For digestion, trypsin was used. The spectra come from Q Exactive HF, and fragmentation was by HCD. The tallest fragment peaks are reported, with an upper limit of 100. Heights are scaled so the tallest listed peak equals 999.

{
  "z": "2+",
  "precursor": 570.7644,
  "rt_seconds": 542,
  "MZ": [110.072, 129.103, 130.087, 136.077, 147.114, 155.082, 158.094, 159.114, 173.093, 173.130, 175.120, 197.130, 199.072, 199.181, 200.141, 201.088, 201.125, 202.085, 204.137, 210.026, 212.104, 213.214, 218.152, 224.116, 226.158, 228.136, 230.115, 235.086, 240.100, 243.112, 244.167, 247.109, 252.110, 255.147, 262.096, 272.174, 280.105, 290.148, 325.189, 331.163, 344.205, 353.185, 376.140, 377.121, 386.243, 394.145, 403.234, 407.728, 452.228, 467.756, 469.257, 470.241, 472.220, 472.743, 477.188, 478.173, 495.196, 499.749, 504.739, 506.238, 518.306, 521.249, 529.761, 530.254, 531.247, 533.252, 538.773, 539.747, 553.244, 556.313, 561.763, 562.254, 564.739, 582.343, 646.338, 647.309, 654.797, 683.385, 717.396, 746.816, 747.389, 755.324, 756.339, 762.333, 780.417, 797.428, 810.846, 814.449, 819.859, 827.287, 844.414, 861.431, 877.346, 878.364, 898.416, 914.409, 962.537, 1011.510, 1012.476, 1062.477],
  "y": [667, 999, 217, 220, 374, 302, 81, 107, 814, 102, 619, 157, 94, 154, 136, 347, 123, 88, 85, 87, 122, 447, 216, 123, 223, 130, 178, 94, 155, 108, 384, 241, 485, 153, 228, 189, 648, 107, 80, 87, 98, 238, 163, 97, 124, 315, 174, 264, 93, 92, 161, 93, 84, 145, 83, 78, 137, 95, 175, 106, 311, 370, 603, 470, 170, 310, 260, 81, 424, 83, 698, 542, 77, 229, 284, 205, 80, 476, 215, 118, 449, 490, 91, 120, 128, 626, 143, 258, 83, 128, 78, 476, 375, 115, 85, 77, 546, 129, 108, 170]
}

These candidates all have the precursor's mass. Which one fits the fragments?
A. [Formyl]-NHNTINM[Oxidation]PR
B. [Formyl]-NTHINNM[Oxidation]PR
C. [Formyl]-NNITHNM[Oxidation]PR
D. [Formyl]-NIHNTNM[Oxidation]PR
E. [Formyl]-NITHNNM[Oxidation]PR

[Formyl]-NHNTINM[Oxidation]PR, listed as A.

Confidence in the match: very likely, 90%
Peak identities: y1 (175.120) | y2 (272.174) | y4 (533.252) | y5 (646.338) | y6 (747.389) | y7 (861.431) | y8++ (499.749) | b2 (280.105) | b3 (394.145) | b4 (495.196) | y1-NH3 (158.094) | y2-NH3 (255.147) | y4-CH4SO (469.257) | y5-CH4SO (582.343) | y6-CH4SO (683.385) | y7-CH4SO (797.428) | b2-H2O (262.096) | b3-H2O (376.140) | b3-NH3 (377.121) | b4-H2O (477.188) | b4-NH3 (478.173) | a2 (252.110) | precursor-H2O++ (561.763) | precursor-NH3++ (562.254) | Imm-H (110.072)